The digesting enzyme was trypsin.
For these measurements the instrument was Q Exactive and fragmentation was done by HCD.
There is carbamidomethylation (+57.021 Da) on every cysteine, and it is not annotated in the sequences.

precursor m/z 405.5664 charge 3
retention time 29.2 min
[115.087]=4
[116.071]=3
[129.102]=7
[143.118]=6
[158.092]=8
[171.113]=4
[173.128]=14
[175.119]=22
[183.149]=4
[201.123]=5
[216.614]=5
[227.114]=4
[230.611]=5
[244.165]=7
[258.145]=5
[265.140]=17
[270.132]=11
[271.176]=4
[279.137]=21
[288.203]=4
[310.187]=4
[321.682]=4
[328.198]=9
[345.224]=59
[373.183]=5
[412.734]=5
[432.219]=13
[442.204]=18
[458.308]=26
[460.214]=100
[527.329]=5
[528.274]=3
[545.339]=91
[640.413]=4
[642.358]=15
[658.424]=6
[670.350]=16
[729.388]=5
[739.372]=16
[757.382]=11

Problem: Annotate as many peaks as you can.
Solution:
143.118  int(LG-28)
158.092  y1-17
171.113  int(LG)
173.128  int(LS-28)
175.119  y1
201.123  int(LS)
227.114  b2-17
230.611  b4^2+
258.145  int(SLG)
270.132  b5-18^2+
271.176  y2-17
279.137  b5^2+
288.203  y2
328.198  y3-17
345.224  y3
373.183  b3
432.219  a4
442.204  b4-18
458.308  y4
460.214  b4
527.329  y5-18
545.339  y5
640.413  y6-18
642.358  a6
658.424  y6
670.350  b6
729.388  a7
739.372  b7-18
757.382  b7

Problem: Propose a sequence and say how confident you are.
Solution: SRESPLSLGLR - confident

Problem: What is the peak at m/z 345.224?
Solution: What appears at m/z 345.224 is y3, namely the last 3 residues (GLR), charge 1+.

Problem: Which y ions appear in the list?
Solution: y1, y2, y3, y4, y5 and y6.